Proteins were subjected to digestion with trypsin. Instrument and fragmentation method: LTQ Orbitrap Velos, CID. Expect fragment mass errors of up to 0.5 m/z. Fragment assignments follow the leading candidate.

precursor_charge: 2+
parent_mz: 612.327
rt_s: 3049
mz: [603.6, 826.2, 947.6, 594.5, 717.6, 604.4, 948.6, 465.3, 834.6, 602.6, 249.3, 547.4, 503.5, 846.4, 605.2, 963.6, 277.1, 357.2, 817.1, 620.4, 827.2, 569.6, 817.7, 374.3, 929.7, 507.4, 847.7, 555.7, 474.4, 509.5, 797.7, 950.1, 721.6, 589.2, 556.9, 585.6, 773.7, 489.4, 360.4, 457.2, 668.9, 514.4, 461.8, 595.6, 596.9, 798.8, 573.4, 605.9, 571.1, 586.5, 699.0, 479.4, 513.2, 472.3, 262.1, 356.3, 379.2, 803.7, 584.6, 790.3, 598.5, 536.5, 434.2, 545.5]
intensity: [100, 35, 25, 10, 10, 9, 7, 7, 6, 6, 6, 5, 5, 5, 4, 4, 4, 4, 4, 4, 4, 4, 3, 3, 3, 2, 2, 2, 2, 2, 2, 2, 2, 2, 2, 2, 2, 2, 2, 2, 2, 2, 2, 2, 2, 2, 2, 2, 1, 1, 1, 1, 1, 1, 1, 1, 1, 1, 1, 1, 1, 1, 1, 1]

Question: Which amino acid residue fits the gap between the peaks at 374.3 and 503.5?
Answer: The gap amounts to 129.2; the matching residue is glutamate (E) at residue mass 129.0.

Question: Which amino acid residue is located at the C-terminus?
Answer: Lysine (K)

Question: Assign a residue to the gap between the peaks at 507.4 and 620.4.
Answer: Gap 113.0: leucine or isoleucine (L/I), residue mass 113.1.

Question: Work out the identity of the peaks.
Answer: 374.3 [y3 +NLK], 503.5 [y4 +E], 717.6 [y6 +LT], 846.4 [y7 +E], 947.6 [y8 +T], 474.4 [y8^2], 277.1 [b2 +LY], 507.4 [b4 +TE], 620.4 [b5 +L], 721.6 [b6 +T], 357.2 [y3-NH3], 929.7 [y8-H2O], 249.3 [a2], 603.6 [p-H2O^2], 948.6 [y8 isotope]

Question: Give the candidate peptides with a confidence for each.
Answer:
1. LYTELTENLK, 99%

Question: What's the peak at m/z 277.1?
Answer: Ion b2 is the peak at m/z 277.1: the first 2 residues (LY), charge 1+.